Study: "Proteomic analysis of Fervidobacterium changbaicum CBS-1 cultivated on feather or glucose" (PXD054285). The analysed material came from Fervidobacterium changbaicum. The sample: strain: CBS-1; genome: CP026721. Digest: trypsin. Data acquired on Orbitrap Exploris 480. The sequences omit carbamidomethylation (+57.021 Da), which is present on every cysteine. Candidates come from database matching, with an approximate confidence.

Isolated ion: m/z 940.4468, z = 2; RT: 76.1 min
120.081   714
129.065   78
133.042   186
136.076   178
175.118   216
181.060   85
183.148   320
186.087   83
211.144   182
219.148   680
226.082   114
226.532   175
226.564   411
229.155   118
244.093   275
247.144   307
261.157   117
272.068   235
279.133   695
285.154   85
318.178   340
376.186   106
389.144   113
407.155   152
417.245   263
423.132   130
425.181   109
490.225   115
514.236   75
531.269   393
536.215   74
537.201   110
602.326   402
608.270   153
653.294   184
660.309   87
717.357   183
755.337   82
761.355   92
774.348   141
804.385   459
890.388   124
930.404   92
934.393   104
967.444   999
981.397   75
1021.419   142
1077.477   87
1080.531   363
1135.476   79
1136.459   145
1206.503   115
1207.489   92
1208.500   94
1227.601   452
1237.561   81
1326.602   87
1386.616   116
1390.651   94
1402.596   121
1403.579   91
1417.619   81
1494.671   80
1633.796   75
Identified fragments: 120.081 (immonium F), 136.076 (immonium Y), 186.087 (internal-GQ), 219.148 (a2), 226.082 (internal-EN-H2O), 244.093 (internal-EN), 247.144 (b2), 261.157 (y3), 285.154 (internal-GQV), 318.178 (y4), 376.186 (b3), 389.144 (internal-ENY-H2O), 407.155 (internal-ENY), 417.245 (y5), 425.181 (internal-NYF), 490.225 (b4), 602.326 (y7), 653.294 (b5), 717.357 (y8), 804.385 (y9), 967.444 (y10), 1080.531 (y11), 1227.601 (y12), 1390.651 (y13)
Candidate: FVENYFIYSDGQVGGGK
How sure: 99%
Calculated monoisotopic mass: 1878.8788 Da
Mass error: +0.1 ppm
Intensity explained: 54%
Bonds covered: 12 of 16
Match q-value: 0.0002
From protein: Type II and III secretion system protein (CBS1_02350, A0ABX5QUK4)
Position in protein: 133-149
Observed mass: 1878.879 Da